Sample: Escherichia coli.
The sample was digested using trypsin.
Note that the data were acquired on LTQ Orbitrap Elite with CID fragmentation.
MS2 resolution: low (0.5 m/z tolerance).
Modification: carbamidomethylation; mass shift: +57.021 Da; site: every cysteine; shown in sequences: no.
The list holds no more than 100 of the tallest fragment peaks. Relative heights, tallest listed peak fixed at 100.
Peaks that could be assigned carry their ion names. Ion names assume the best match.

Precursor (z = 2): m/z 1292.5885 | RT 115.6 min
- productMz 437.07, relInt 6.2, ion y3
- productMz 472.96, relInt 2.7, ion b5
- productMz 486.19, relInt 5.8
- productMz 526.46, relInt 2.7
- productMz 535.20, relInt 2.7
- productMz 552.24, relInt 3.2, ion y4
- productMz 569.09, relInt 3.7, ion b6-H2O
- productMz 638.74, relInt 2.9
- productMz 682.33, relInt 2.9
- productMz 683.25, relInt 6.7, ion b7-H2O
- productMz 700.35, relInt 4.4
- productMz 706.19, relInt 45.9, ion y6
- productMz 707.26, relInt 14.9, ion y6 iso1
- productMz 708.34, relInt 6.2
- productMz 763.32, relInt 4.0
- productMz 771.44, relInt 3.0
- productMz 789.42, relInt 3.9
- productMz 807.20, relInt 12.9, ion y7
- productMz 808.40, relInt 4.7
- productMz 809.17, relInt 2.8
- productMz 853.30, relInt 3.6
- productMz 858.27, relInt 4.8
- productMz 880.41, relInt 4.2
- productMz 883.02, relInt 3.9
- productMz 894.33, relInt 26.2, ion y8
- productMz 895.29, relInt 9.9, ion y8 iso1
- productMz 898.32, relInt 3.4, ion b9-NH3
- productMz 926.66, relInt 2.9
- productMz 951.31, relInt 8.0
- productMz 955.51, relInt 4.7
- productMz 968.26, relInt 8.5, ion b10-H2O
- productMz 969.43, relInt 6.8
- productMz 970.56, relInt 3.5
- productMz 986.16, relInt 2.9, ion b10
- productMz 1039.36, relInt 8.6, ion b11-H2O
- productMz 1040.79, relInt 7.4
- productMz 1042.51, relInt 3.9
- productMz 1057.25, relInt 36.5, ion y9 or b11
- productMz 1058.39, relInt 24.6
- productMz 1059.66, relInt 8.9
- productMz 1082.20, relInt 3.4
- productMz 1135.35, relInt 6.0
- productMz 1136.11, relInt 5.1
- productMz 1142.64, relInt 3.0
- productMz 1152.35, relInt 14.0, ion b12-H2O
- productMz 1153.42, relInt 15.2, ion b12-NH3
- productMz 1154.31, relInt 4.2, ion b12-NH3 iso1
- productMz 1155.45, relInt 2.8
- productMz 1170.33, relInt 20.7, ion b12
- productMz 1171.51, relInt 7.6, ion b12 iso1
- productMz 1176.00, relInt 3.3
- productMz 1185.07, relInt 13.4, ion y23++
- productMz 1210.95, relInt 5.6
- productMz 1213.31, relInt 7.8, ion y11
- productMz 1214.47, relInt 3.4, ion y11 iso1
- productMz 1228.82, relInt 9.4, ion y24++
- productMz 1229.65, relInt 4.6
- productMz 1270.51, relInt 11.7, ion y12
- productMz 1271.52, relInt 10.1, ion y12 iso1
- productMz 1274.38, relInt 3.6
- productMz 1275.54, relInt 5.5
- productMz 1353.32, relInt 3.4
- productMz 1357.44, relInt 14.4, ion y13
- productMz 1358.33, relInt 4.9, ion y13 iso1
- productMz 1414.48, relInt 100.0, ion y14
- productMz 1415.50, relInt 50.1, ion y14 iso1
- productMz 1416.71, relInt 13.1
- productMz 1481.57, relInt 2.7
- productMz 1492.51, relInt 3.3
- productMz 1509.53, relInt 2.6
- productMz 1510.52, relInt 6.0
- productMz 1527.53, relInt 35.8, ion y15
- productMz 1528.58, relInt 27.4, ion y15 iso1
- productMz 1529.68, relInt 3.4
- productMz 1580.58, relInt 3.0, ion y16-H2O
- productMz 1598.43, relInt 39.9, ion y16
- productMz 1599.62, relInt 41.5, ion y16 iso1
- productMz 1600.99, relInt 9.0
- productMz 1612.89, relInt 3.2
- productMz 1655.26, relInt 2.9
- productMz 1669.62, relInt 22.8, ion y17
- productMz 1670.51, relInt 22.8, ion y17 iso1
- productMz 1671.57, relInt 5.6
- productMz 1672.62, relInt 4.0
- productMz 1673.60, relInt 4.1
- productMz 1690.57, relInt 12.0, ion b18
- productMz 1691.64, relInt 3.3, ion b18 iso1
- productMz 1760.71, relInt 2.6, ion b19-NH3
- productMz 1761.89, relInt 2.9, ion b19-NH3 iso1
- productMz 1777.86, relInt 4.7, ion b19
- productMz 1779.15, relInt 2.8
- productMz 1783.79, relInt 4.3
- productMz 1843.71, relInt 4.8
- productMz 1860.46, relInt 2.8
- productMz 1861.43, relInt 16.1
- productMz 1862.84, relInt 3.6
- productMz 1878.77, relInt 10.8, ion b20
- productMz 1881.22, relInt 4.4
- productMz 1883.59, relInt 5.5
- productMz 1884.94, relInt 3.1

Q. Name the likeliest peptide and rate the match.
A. GASPCNNTLAAIGSGGVYSTPGDMMR
Probability correct: 0.99

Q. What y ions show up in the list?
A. y3, y4, y6, y7, y8, y11, y12, y13, y14, y15, y16, y17, y23 and y24.

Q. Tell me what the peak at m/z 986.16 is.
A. mz=986.16; ion=b10; description=the first 10 residues (GASPCNNTLA), charge 1+